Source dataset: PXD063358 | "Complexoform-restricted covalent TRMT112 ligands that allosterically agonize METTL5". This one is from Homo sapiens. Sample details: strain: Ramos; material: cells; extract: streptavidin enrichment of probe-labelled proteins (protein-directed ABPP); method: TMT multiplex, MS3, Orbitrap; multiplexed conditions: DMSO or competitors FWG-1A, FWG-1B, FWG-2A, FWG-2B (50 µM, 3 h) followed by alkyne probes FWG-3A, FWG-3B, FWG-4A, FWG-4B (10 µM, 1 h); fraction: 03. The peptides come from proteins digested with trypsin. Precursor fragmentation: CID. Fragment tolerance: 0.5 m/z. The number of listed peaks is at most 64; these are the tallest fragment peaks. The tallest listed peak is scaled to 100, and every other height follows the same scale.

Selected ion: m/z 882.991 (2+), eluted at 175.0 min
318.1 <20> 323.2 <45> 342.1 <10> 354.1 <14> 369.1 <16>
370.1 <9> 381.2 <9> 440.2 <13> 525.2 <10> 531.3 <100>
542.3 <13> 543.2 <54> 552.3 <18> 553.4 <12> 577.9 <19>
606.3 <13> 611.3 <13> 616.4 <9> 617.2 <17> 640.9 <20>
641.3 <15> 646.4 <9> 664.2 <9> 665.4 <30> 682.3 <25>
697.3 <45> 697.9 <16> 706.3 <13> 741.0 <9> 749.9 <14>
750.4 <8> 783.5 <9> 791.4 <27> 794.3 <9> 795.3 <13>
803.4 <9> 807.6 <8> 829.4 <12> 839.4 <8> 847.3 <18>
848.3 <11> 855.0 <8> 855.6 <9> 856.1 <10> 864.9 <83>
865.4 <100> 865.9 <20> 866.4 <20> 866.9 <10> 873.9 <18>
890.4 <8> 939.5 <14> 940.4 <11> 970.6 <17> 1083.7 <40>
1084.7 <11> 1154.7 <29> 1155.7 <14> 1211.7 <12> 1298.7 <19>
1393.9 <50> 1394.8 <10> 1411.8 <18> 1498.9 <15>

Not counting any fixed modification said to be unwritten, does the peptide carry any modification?
Affirmative: a TMTpro tag on the N-terminus and oxidation on M13.

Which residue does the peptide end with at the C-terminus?
M, that is, methionine.

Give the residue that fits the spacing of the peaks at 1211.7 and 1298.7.
Peak-to-peak difference 87.0; matches serine (S), residue mass 87.0.

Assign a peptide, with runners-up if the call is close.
{"(tmtpro)-ILLYYIAGSLSTM(ox)": "high"}

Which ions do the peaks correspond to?
354.1 (y3 +STM(ox)), 611.3 (y6 +GSL), 682.3 (y7 +A), 795.3 (y8 +I), 531.3 (b2 +(tmtpro)-IL), 807.6 (b4 +LY), 970.6 (b5 +Y), 1083.7 (b6 +I), 1154.7 (b7 +A), 1211.7 (b8 +G), 1298.7 (b9 +S), 1411.8 (b10 +L), 1498.9 (b11 +S), 750.4 (b11^2), 664.2 (y7-18), 1393.9 (b10-18), 616.4 (a3), 873.9 (parent-18^2), 1084.7 (b6+i), 1155.7 (b7+i), 1394.8 (b10-18+i)